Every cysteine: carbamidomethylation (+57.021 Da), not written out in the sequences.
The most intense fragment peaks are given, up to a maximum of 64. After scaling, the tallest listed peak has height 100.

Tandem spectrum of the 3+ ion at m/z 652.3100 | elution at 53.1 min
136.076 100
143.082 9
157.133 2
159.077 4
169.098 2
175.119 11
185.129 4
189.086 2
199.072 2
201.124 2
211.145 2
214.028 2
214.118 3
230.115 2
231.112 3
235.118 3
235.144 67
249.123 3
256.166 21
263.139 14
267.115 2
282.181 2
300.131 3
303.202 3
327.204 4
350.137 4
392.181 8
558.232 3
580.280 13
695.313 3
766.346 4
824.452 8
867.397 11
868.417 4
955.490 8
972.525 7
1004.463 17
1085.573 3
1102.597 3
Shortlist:
* YVEFGGNAIHTADGFSGGR (prob. 90%)
Mods: none | Calculated monoisotopic mass: 1953.8969 Da | Bonds covered: 8 of 18 | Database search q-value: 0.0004 | Neutral mass: 1953.908 Da | Residues whose order the peaks leave open: Y1-V2, F4-I9, G14-G18
Identified fragments: 136.076 [immonium Y], 157.133 [internal-AI-CO], 175.119 [y1], 185.129 [internal-AI], 235.144 [a2], 263.139 [b2], 300.131 [internal-GGNA], 392.181 [b3], 580.280 [y6], 695.313 [y7], 766.346 [y8], 867.397 [y9], 1004.463 [y10]
Another precursor seems to contribute: DAYMSATYVVGK, 2+, precursor 652.82. Ions: 303.202 [y3], 350.137 [b3], 824.452 [y8], 955.490 [y9]

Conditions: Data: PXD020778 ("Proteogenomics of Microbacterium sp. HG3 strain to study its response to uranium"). The specimen is from Microbacterium sp. The sample: strain: HG3. Digestion was done with trypsin. The experiment used Q Exactive HF as its mass spectrometer.